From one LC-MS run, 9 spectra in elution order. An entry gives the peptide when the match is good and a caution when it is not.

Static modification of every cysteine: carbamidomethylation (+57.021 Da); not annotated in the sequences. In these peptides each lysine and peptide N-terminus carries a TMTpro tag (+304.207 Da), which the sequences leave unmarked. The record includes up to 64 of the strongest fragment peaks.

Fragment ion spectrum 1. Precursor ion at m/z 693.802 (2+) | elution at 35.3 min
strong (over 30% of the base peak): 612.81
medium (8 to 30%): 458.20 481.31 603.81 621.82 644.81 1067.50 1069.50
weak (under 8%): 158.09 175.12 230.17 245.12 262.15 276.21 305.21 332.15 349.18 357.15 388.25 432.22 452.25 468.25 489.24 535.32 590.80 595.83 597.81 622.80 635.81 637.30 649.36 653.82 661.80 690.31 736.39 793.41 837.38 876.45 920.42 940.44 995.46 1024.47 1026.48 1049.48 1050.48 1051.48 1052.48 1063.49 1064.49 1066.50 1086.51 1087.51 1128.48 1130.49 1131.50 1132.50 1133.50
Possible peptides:
1. M[Oxidation]FGGSGT[Phospho]SSR (50%)
2. M[Oxidation]FGGS[Phospho]GTSSR (40%)
Precursor neutral mass: 1385.589 Da
Ion assignments, taking the likeliest candidate: 175.12 -> y(1); 262.15 -> y(2); 349.18 -> y(3); 452.25 -> b(1); 158.09 -> y(1)-17; 245.12 -> y(2)-17; 332.15 -> y(3)-17; 432.22 -> y(4)-98; 489.24 -> y(5)-98; 690.31 -> y(8)-98; 837.38 -> y(9)-98; 535.32 -> b(2)-64; 649.36 -> b(4)-64; 736.39 -> b(5)-64; 793.41 -> b(6)-64; 940.44 -> b(7)-98; 644.81 -> parent-98(2+); 661.80 -> parent-64(2+); 305.21 -> cleaved tag

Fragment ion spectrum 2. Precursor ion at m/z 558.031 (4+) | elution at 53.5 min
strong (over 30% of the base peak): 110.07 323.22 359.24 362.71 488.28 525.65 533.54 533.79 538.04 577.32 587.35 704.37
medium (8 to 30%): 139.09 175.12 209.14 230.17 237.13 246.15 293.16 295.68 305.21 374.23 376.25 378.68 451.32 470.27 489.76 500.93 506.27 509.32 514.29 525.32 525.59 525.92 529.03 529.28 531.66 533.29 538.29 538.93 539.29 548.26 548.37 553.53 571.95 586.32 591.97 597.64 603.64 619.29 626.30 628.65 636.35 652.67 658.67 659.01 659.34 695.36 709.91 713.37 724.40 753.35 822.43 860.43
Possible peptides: unidentified
Precursor neutral mass: 2228.095 Da

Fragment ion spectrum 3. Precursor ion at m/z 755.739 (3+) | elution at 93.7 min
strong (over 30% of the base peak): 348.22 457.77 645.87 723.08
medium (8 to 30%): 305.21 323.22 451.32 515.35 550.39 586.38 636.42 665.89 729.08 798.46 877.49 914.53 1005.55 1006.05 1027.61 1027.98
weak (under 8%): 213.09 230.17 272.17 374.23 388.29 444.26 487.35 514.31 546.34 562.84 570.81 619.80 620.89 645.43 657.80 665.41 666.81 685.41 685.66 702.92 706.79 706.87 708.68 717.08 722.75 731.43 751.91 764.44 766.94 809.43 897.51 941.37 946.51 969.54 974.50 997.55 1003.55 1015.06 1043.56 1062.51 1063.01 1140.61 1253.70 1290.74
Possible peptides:
1. ALRPGDLPPS[Phospho]PDDVK (98%)
Precursor neutral mass: 2264.195 Da
Ion assignments: 451.32 -> y(1); 550.39 -> y(2); 665.41 -> y(3); 877.49 -> y(5); 619.80 -> y(8)(2+); 645.43 -> b(3); 323.22 -> b(3)(2+); 914.53 -> b(6); 457.77 -> b(6)(2+); 1027.61 -> b(7); 514.31 -> b(7)(2+); 562.84 -> b(8)(2+); 946.51 -> y(6)-98; 1043.56 -> y(7)-98; 1140.61 -> y(8)-98; 570.81 -> y(8)-98(2+); 1253.70 -> y(9)-98; 897.51 -> b(6)-17; 1290.74 -> b(10)-98; 645.87 -> b(10)-98(2+); 751.91 -> b(12)-98(2+); 809.43 -> b(13)-98(2+); 723.08 -> parent-98(3+); 213.09 -> int PD; 305.21 -> cleaved tag

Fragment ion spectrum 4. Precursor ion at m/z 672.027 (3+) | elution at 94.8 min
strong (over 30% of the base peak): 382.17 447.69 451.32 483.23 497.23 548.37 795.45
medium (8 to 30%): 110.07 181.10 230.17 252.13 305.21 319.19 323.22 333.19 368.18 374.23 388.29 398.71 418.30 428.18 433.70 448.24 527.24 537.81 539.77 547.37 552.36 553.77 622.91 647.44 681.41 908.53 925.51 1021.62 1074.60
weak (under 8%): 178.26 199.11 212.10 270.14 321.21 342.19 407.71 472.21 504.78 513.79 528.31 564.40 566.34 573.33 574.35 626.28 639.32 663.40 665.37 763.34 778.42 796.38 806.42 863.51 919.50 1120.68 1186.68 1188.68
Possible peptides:
1. S[Phospho]PGHMVILDQTK (99%)
Precursor neutral mass: 2013.059 Da
Ion assignments: 451.32 -> y(1); 552.36 -> y(2); 795.45 -> y(4); 908.53 -> y(5); 1021.62 -> y(6); 1120.68 -> y(7); 472.21 -> b(1); 626.28 -> b(3); 763.34 -> b(4); 382.17 -> b(4)(2+); 447.69 -> b(5)(2+); 497.23 -> b(6)(2+); 553.77 -> b(7)(2+); 663.40 -> y(3)-17; 778.42 -> y(4)-17; 528.31 -> b(3)-98; 665.37 -> b(4)-98; 333.19 -> b(4)-98(2+); 398.71 -> b(5)-98(2+); 448.24 -> b(6)-98(2+); 504.78 -> b(7)-98(2+); 110.07 -> Imm-H; 305.21 -> cleaved tag

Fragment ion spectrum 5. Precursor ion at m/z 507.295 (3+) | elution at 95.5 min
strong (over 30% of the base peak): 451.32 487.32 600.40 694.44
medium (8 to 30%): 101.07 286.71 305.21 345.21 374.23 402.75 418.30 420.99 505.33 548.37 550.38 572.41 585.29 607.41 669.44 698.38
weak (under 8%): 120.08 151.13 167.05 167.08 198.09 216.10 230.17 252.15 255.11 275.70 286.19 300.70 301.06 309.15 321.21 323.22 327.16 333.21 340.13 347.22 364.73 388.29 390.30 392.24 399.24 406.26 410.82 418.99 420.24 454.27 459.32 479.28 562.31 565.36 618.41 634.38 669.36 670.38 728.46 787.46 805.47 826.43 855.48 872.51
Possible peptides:
1. S[Phospho]LLQSGVK (99%)
Precursor neutral mass: 1518.863 Da
Ion assignments: 451.32 -> y(1); 550.38 -> y(2); 275.70 -> y(2)(2+); 607.41 -> y(3); 694.44 -> y(4); 585.29 -> b(2); 698.38 -> b(3); 826.43 -> b(4); 805.47 -> y(5)-17; 402.75 -> y(5)-18(2+); 487.32 -> b(2)-98; 600.40 -> b(3)-98; 728.46 -> b(4)-98; 872.51 -> b(6)-98; 670.38 -> a(3); 198.09 -> int QS-18; 216.10 -> int QS; 101.07 -> Imm-Q; 305.21 -> cleaved tag

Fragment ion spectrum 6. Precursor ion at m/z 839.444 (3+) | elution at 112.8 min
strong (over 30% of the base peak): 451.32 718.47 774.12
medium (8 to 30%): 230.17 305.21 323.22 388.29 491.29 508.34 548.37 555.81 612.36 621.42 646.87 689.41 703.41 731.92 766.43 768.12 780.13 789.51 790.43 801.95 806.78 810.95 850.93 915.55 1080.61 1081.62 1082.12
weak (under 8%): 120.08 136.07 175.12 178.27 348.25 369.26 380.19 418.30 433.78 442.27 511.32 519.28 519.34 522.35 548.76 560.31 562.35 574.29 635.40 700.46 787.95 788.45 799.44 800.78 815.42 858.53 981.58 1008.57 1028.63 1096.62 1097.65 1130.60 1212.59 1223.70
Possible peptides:
1. KEDELS[Phospho]IGS[Phospho]APLGK (99%)
Precursor neutral mass: 2515.310 Da
Ion assignments: 451.32 -> y(1); 508.34 -> y(2); 621.42 -> y(3); 718.47 -> y(4); 789.51 -> y(5); 369.26 -> b(1)(2+); 433.78 -> b(2)(2+); 981.58 -> b(3); 491.29 -> b(3)(2+); 555.81 -> b(4)(2+); 1223.70 -> b(5); 612.36 -> b(5)(2+); 700.46 -> y(4)-18; 858.53 -> y(6)-98; 915.55 -> y(7)-98; 1028.63 -> y(8)-98; 646.87 -> b(6)-98(2+); 703.41 -> b(7)-98(2+); 731.92 -> b(8)-98(2+); 815.42 -> b(9)-98(2+); 850.93 -> b(10)-98(2+); 806.78 -> parent-98(3+); 305.21 -> cleaved tag

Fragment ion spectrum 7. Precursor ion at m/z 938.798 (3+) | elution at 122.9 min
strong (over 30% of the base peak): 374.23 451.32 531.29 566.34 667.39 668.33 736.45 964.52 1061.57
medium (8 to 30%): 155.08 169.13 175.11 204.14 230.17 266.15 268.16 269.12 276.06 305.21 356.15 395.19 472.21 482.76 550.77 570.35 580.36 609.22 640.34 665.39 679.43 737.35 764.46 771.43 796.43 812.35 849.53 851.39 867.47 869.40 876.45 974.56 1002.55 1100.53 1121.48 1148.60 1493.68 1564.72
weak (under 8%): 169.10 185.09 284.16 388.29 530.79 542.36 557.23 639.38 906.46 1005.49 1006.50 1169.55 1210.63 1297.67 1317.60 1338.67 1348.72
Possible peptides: unidentified
Precursor neutral mass: 2813.372 Da

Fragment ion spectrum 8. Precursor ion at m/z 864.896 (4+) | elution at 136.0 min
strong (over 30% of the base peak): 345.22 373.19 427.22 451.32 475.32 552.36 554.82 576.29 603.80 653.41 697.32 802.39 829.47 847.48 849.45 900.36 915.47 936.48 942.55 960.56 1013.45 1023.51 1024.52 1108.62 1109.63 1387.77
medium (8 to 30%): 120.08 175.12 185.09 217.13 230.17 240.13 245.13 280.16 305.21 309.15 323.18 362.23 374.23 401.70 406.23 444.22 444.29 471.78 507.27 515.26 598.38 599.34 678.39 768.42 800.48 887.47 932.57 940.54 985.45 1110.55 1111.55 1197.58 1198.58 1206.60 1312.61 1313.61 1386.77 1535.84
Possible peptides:
1. SDS[Phospho]PEIPFQAATGSSDGLDSSSSGNSFVGLR (90%)
Precursor neutral mass: 3455.555 Da
Ion assignments: 175.12 -> y(1); 345.22 -> y(3); 444.29 -> y(4); 678.39 -> y(6); 849.45 -> y(8); 936.48 -> y(9); 1023.51 -> y(10); 1110.55 -> y(11); 1197.58 -> y(12); 1312.61 -> y(13); 507.27 -> b(2); 900.36 -> b(5); 1013.45 -> b(6); 576.29 -> b(3)-98; 802.39 -> b(5)-98; 915.47 -> b(6)-98; 985.45 -> a(6); 373.19 -> int PFQ; 444.22 -> int PFQA; 515.26 -> int PFQAA; 120.08 -> Imm-F; 305.21 -> cleaved tag; 1024.52 -> y(10)+i; 1111.55 -> y(11)+i; 1198.58 -> y(12)+i; 1313.61 -> y(13)+i

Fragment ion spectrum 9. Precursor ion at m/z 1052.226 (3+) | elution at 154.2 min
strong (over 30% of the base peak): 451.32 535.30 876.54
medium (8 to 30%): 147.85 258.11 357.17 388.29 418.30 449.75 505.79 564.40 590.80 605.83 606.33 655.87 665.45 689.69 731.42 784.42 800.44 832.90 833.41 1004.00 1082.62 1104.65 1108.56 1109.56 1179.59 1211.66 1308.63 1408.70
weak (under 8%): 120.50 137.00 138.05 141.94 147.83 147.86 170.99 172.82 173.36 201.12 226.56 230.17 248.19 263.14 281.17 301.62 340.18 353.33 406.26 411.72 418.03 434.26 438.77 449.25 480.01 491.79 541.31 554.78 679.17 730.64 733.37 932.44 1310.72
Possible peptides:
1. TEPVS[Phospho]PLAEVQEVSTVEVPNTLK (99%)
Precursor neutral mass: 3153.656 Da
Ion assignments: 451.32 -> y(1); 564.40 -> y(2); 665.45 -> y(3); 876.54 -> y(5); 438.77 -> y(5)(2+); 1104.65 -> y(7); 406.26 -> b(1); 535.30 -> b(2); 731.42 -> b(4); 1108.56 -> b(7); 1179.59 -> b(8); 1308.63 -> b(9); 800.44 -> b(5)-98; 201.12 -> int TV; 258.11 -> int QE; 357.17 -> int EVQ; 1109.56 -> b(7)+i

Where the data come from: The sample: fraction: 6. Digest: trypsin. The experiment used HCD for fragmentation.